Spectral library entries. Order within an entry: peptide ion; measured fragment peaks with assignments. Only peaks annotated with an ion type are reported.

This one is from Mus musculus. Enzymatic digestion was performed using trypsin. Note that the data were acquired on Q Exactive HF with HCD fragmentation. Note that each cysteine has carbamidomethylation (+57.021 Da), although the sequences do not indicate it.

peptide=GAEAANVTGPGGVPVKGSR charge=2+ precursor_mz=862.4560
pk 101.0709 8 [a2+]
pk 129.0656 9 [b2+]
pk 175.1183 16 [y1+]
pk 258.1080 12 [b3+]
pk 272.1237 4 [int. AEA]
pk 297.1530 27 [int. NVT-H2O]
pk 311.1354 5 [b4-H2O+]
pk 315.1651 10 [int. NVT]
pk 319.1693 18 [y3+]
pk 329.1435 16 [b4+]
pk 372.1899 11 [a5+]
pk 400.1819 12 [b5+]
pk 447.2679 9 [y4+]
pk 497.1949 14 [b6-NH3+]
pk 505.7932 4 [y11++]
pk 514.2289 10 [b6+]
pk 556.3148 4 [y12++]
pk 596.2637 17 [b7-NH3+]
pk 613.2928 22 [b7+]
pk 643.3878 53 [y6+]
pk 662.8714 8 [y14++]
pk 697.3169 8 [b8-NH3+]
pk 714.3410 8 [b8+]
pk 733.9138 8 [y16++]
pk 742.4661 4 [y7+]
pk 753.3589 5 [b9-H2O+]
pk 754.3369 4 [b9-NH3+]
pk 771.3614 5 [b9+]
pk 798.4234 4 [y17++]
pk 799.4758 7 [y8+]
pk 853.4496 5 [precursor-H2O++]
pk 853.9451 11 [precursor-NH3++]
pk 856.5090 4 [y9+]
pk 953.5482 45 [y10+]
pk 1010.5716 65 [y11+]
pk 1081.5310 6 [b13+]
pk 1111.6182 100 [y12+]
pk 1210.6873 16 [y13+]
pk 1324.7306 20 [y14+]
pk 1395.7816 6 [y15+]
Match confidence: very strong

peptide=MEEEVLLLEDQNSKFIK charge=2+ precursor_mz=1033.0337
pk 101.0713 12 [imm. Q]
pk 104.0531 17 [imm. M]
pk 120.0808 30 [imm. F]
pk 129.1023 61 [y1-H2O+]
pk 130.0866 21 [y1-NH3+]
pk 147.1125 40 [y1+]
pk 233.0953 24 [a2+]
pk 260.1968 19 [y2+]
pk 261.0902 71 [b2+]
pk 340.1511 15 [int. EEV-H2O]
pk 358.1614 33 [int. EEV]
pk 370.1242 13 [int. EEE-H2O]
pk 388.1336 26 [int. EEE]
pk 390.1325 50 [b3+]
pk 407.2664 25 [y3+]
pk 471.2438 11 [int. EEVL]
pk 491.1802 12 [a4+]
pk 519.1743 91 [b4+]
pk 618.2421 57 [b5+]
pk 622.3913 12 [y5+]
pk 703.3300 15 [a6+]
pk 731.3267 52 [b6+]
pk 736.4296 11 [y6+]
pk 844.4136 32 [b7+]
pk 847.4669 20 [y7-NH3+]
pk 864.4960 29 [y7+]
pk 979.5167 46 [y8+]
pk 1108.5620 80 [y9+]
pk 1221.6472 100 [y10+]
pk 1334.7296 74 [y11+]
pk 1447.8186 51 [y12+]
Match confidence: very strong

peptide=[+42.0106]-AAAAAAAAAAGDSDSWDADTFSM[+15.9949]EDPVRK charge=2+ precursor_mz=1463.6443
pk 129.1018 5 [y1-H2O+]
pk 147.1122 3 [y1+]
pk 185.0914 10 [b2+]
pk 214.1172 3 [int. AAA]
pk 228.1341 3 [a3+]
pk 256.1283 32 [b3+]
pk 285.1548 5 [int. AAAA]
pk 303.2131 5 [y2+]
pk 327.1651 62 [b4+]
pk 398.2023 87 [b5+]
pk 469.2390 100 [b6+]
pk 499.3337 59 [y4+]
pk 540.2761 87 [b7+]
pk 611.3129 56 [b8+]
pk 614.3582 5 [y5+]
pk 682.3499 31 [b9+]
pk 743.3983 4 [y6+]
pk 753.3862 8 [b10+]
pk 890.4433 5 [y7+]
pk 977.4764 7 [y8+]
pk 1122.9589 2 [y20++]
pk 1124.5350 2 [y9+]
pk 1125.5430 2 [y9+ 13C]
pk 1220.5156 2 [y23-H2O++]
pk 1225.5807 10 [y10+]
pk 1276.6071 2 [y11-CH4SO+]
pk 1322.6107 2 [y11-H2O+]
pk 1340.6047 4 [y11+]
pk 1347.6556 3 [y12-CH4SO+]
pk 1411.6477 8 [y12+]
pk 1455.1171 3 [precursor-NH3++]
pk 1526.6770 3 [y13+]
pk 1712.7615 3 [y14+]
pk 2001.8326 2 [y17+]
pk 2180.9197 2 [y20-CH4SO+]
pk 2244.9214 2 [y20+]
Match confidence: very strong